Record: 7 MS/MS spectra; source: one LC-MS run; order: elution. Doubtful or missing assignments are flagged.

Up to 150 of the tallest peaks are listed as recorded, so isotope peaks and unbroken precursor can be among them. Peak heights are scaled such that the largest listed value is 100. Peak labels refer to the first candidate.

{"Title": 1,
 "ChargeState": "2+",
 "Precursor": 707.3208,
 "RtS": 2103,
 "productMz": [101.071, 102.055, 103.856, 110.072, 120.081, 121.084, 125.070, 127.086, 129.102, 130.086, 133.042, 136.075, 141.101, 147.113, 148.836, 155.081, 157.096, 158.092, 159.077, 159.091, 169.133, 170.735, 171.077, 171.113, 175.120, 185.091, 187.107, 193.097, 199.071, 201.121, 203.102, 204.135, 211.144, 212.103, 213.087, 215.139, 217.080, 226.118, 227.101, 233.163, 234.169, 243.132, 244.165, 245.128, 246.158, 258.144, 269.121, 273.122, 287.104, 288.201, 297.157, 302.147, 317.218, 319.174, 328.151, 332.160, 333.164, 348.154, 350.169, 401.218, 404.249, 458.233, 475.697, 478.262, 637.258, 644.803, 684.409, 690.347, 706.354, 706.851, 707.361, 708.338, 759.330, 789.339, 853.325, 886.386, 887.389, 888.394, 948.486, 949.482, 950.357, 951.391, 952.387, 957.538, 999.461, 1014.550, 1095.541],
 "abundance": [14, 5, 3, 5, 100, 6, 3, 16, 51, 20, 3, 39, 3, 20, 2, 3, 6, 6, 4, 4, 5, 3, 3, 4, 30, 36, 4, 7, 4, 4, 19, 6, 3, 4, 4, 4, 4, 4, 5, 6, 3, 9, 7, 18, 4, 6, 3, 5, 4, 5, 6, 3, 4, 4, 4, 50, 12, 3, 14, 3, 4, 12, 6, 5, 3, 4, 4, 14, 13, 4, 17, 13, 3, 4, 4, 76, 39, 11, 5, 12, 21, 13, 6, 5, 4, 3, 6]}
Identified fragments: 175.120 y1 +R | 246.158 y2 +A | 637.258 y5 +DEM(+15.99) | 853.325 y7 +SE | 475.697 y8(2+) +P | 203.102 b2 +TT | 350.169 b3 +F | 158.092 y1-NH3 | 458.233 y4-CH4SO | 789.339 y7-CH4SO | 886.386 y8-CH4SO | 185.091 b2-H2O | 332.160 b3-H2O | 102.055 imm(E) | 120.081 imm(F) | 121.084 imm(F) isotope | 333.164 b3-H2O isotope | 887.389 y8-CH4SO isotope | 888.394 y8-CH4SO 2nd isotope
Best hit: TTFLPSEDEM(+15.99)AR selected as M+1 (almost certain, 99%)
Share of listed intensity explained: 46% | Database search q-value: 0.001

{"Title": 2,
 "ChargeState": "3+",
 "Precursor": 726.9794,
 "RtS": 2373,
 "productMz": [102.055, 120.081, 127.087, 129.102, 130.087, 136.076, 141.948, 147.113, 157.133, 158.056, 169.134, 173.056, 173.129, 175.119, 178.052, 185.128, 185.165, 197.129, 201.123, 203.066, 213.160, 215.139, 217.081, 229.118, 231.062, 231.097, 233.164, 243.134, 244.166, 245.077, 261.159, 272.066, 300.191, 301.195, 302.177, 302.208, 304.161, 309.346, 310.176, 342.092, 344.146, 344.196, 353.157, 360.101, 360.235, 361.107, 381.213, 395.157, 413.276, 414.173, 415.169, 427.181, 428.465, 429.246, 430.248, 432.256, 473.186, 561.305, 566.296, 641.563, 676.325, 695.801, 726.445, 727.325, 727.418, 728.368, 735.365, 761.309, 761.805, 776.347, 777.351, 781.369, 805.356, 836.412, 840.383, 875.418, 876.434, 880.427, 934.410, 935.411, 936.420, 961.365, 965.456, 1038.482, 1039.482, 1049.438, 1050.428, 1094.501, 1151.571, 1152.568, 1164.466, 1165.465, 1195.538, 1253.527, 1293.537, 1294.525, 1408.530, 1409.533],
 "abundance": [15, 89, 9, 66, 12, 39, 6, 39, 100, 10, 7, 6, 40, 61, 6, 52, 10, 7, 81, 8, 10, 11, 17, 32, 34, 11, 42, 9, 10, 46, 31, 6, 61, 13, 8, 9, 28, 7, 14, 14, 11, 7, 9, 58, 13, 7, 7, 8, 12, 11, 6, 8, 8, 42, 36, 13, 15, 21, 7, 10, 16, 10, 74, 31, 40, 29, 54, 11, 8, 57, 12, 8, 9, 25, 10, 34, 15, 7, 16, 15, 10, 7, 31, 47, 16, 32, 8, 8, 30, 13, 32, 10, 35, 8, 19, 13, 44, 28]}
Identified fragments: 175.119 y1 +R | 304.161 y2 +E | 432.256 y3 +K | 561.305 y4 +E | 676.325 y5 +D | 934.410 y7 +EE | 1049.438 y8 +D | 1164.466 y9 +D | 1408.530 y11 +DE | 761.309 y12(2+) +L | 185.128 b2 +LA | 157.133 a2 | 342.092 internal DDE-H2O | 344.146 internal IDD | 360.101 internal DDE | 473.186 internal IDDE | 102.055 imm(E) | 361.107 internal DDE isotope | 761.805 y12(2+) isotope | 935.411 y7 isotope | 936.420 y7 2nd isotope | 1165.465 y9 isotope | 1409.533 y11 isotope
Best hit: LAIDDELDEDDEEDEKER selected as M+1 (almost certain, 99%)
Share of listed intensity explained: 27% | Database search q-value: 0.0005

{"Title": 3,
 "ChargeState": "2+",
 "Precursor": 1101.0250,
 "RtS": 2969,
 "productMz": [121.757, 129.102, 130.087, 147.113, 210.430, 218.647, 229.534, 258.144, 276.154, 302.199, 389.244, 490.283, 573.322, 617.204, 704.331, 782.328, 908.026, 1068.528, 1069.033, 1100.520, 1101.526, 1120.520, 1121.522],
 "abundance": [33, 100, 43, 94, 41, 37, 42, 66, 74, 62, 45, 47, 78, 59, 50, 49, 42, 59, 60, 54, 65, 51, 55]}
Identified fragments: 147.113 y1 +K | 276.154 y2 +E | 389.244 y3 +I | 490.283 y4 +T | 704.331 b6 | 1120.520 b10 | 129.102 y1-H2O | 130.087 y1-NH3 | 258.144 y2-H2O | 573.322 y5-CH4SO | 1068.528 parent-CH4SO(2+) | 1100.520 parent(2+) | 1069.033 parent-CH4SO(2+) isotope | 1121.522 b10 isotope
Best hit: KGQFNEDSTLADGSLM(+15.99)TIEK selected as M+1 (highly likely, 90%)
Share of listed intensity explained: 67% | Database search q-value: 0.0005

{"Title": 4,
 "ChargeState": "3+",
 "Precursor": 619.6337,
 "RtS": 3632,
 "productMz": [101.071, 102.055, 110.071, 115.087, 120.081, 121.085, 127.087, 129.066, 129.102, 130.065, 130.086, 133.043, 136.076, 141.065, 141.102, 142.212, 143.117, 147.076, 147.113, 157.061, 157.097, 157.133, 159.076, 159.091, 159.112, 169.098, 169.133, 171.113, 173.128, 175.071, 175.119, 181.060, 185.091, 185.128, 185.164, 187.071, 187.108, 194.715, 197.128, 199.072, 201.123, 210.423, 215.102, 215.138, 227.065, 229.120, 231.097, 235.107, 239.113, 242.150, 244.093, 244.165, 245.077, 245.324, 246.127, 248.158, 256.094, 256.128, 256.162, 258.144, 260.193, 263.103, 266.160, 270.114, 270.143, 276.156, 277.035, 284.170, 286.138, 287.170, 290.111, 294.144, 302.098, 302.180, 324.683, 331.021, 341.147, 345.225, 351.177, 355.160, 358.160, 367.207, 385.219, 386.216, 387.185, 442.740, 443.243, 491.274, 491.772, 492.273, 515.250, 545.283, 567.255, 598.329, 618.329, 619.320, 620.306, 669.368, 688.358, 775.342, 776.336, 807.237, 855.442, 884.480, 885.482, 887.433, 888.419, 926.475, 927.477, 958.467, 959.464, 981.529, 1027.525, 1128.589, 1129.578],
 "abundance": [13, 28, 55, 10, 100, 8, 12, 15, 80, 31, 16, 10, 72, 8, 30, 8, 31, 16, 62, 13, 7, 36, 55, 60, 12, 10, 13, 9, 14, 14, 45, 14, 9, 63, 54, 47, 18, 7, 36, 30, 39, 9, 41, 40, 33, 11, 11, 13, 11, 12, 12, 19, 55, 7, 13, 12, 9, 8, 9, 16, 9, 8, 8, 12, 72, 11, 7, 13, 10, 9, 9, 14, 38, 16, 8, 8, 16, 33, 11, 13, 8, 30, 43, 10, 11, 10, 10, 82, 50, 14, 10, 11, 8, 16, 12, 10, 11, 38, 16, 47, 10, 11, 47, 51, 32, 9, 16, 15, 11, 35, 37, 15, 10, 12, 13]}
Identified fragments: 147.113 y1 +K | 248.158 y2 +T | 385.219 y3 +H | 598.329 y5 +NV | 669.368 y6 +A | 855.442 y7 +W | 926.475 y8 +A | 1027.525 y9 +T | 245.077 b2 +ED | 358.160 b3 +L | 129.102 y1-H2O | 130.086 y1-NH3 | 367.207 y3-H2O | 227.065 b2-H2O | 102.055 a1 | 286.138 internal VDA | 302.098 internal DAD | 351.177 internal NVH | 110.071 imm(H) | 159.091 imm(W) | 927.477 y8 isotope
Best hit: EDLVDADATAWANVHTK selected as M+1 (almost certain, 99%)
Share of listed intensity explained: 26% | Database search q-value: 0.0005

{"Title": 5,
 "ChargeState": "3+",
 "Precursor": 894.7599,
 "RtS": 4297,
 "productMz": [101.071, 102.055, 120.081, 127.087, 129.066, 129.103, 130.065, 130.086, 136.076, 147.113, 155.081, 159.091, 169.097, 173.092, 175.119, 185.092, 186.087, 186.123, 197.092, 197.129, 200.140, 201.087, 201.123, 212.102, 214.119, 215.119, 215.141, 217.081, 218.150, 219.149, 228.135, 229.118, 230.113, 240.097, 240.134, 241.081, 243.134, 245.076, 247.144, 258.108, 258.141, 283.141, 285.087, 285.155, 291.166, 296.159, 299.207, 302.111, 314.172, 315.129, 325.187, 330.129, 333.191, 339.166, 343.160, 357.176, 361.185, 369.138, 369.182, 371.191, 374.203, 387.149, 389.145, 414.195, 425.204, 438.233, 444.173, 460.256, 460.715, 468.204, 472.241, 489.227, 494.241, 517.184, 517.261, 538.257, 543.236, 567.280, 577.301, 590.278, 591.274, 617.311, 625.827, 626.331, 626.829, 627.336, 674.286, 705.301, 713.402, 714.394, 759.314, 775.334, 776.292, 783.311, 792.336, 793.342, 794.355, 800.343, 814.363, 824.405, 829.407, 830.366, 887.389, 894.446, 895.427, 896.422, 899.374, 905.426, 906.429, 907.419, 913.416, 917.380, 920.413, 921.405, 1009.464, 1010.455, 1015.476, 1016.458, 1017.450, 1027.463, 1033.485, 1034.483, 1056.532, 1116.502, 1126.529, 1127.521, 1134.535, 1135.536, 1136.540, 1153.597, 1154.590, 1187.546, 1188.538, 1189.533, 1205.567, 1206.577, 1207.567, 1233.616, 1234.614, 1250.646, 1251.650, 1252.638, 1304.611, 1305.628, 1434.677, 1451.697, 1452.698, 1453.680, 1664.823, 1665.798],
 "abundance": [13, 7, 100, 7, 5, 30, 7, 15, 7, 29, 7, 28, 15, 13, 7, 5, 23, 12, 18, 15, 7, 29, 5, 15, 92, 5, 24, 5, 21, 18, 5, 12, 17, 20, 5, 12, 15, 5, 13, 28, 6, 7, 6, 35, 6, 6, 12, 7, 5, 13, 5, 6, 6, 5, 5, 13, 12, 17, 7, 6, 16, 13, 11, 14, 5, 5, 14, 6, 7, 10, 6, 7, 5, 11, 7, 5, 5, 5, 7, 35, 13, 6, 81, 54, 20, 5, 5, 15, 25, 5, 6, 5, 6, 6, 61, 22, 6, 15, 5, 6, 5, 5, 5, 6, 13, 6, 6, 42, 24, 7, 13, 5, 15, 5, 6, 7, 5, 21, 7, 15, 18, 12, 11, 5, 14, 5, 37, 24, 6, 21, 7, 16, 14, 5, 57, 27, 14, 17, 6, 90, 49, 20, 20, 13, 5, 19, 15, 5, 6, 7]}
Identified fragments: 147.113 y1 +K | 218.150 y2 +A | 1056.532 y10 | 1153.597 y11 +P | 577.301 y11(2+) | 1250.646 y12 +P | 625.827 y12(2+) | 243.134 b2 +EI | 314.172 b3 +A | 759.314 b7 | 917.380 b9 +AS | 129.103 y1-H2O | 130.086 y1-NH3 | 200.140 y2-H2O | 201.123 y2-NH3 | 1233.616 y12-NH3 | 617.311 y12-NH3(2+) | 296.159 b3-H2O | 425.204 b4-H2O | 899.374 b9-H2O | 102.055 a1 | 215.141 a2 | 283.141 internal QGP | 389.145 internal SWD | 101.071 imm(Q) | 159.091 imm(W) | 626.331 y12(2+) isotope | 626.829 y12(2+) 2nd isotope | 627.336 y12(2+) 3rd isotope | 1154.590 y11 isotope | 1234.614 y12-NH3 isotope | 1251.650 y12 isotope
Best hit: EIAESNDASWDVLPPNTQGPNNLAK selected as M+2 (highly likely, 90%)
Share of listed intensity explained: 28% | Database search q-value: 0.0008

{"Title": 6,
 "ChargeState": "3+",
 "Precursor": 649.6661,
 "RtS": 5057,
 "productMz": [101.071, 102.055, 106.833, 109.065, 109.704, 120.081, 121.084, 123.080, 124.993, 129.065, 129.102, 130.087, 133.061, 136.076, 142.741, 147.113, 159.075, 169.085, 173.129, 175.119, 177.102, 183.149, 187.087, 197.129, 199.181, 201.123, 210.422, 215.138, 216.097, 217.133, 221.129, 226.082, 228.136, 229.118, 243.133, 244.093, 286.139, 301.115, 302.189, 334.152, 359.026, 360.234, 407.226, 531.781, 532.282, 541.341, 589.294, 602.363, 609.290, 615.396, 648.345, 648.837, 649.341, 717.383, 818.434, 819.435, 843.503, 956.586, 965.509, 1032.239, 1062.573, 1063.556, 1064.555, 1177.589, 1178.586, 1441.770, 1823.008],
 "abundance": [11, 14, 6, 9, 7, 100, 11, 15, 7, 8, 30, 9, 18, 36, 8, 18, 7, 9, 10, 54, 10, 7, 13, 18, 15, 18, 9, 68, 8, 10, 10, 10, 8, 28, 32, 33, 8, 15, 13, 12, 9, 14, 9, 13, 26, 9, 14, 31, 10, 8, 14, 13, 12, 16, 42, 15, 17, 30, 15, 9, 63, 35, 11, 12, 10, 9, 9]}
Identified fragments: 175.119 y1 +R | 360.234 y3 +GK | 602.363 y5 +IE | 717.383 y6 +D | 818.434 y7 +T | 965.509 y8 +F | 531.781 y9(2+) +P | 1177.589 y10 +D | 589.294 y10(2+) | 243.133 b2 +EL | 102.055 a1 | 215.138 a2 | 201.123 internal LD-CO | 216.097 internal DQ-CO | 229.118 internal LD | 244.093 internal DQ | 286.139 internal GID | 301.115 internal DQG | 101.071 imm(Q) | 120.081 imm(F) | 121.084 imm(F) isotope | 532.282 y9(2+) isotope | 819.435 y7 isotope | 1178.586 y10 isotope
Best hit: ELLDQGIDPFTDIEGKR selected as M+1 (almost certain, 98%)
Share of listed intensity explained: 50% | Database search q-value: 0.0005

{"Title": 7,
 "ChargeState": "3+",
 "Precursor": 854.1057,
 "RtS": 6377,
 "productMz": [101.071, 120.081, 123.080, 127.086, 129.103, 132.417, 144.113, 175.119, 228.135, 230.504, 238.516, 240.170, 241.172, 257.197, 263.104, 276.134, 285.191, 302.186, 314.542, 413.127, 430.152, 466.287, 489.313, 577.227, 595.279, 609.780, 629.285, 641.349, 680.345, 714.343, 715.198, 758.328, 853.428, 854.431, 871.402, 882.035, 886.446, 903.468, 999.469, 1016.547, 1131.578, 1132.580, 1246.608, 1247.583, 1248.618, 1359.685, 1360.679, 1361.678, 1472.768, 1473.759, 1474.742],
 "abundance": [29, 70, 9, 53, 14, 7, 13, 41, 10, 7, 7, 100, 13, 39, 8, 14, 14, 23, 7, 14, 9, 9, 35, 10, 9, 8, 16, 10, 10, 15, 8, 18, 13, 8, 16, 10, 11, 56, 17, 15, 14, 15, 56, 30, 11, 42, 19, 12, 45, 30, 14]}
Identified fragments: 175.119 y1 +R | 489.313 y4 +VSK | 903.468 y8 | 1016.547 y9 +I | 1131.578 y10 +D | 1246.608 y11 +D | 1359.685 y12 +L | 680.345 y12(2+) | 1472.768 y13 +L | 285.191 b2 +K(+43.01)I | 714.343 b6 | 886.446 b15(2+) | 144.113 a1 | 257.197 a2 | 228.135 internal QV | 263.104 internal DF | 276.134 internal FQ | 101.071 imm(Q) | 120.081 imm(F) | 1132.580 y10 isotope | 1360.679 y12 isotope | 1361.678 y12 2nd isotope | 1473.759 y13 isotope
Best hit: K(+43.01)IQADDFQVLLDDINNADVSKR (more likely than not, 80%); alternatively (+43.01)-KIQADDFQVLLDDINNADVSKR (less likely, 5%)
The site of the modification is ambiguous.

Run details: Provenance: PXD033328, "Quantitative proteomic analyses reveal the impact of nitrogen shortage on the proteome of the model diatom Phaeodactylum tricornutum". Source species: Phaeodactylum tricornutum. Experimental condition: strain: Pt1 CCMP2561; material: cells; time: 7 days. The peptides result from digestion with trypsin. For these measurements the instrument was Q Exactive HF and fragmentation was done by HCD.